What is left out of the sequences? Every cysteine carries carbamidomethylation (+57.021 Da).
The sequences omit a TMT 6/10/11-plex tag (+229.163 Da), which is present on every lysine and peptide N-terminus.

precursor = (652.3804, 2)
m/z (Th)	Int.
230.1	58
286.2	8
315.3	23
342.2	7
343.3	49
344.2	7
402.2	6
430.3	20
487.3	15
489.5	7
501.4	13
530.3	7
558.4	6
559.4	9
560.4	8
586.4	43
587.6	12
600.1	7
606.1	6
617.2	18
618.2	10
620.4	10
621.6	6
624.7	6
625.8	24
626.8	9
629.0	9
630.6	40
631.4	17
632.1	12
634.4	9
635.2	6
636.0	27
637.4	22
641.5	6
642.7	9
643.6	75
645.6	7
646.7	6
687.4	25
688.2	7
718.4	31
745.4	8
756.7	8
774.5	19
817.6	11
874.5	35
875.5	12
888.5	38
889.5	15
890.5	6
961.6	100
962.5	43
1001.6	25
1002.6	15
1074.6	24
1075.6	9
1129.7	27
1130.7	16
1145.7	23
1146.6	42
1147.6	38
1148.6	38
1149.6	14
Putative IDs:
* LSGVTSNIQR, very high
Molecular formula: C52[13C]4H99N16[15N]O18; Precursor error: +0.3 ppm; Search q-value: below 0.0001; Neutral mass: 1302.746 Da; Stretches of unproven order: none
Assignments: 286.2: y2-NH3, 315.3: a1, 343.3: b1, 402.2: a2, 430.3: b2, 487.3: b3, 530.3: y4, 558.4: a4, 586.4: b4, 587.6: b4 M+1, 617.2: y5, 643.6: prec-H2O++, 687.4: b5, 718.4: y6, 774.5: b6, 817.6: y7, 874.5: y8, 875.5: y8 M+1, 888.5: b7, 889.5: b7 M+1, 961.6: y9, 962.5: y9 M+1, 1001.6: b8, 1002.6: b8 M+1, 1129.7: b9, 1130.7: b9 M+1

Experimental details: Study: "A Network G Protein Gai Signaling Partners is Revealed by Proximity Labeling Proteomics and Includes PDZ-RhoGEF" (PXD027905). The sample was obtained from Homo sapiens. Digestion protease: trypsin. MS instrument: Orbitrap Fusion | fragmentation: CID. Fragment masses are of low resolution, good to about 0.5 m/z.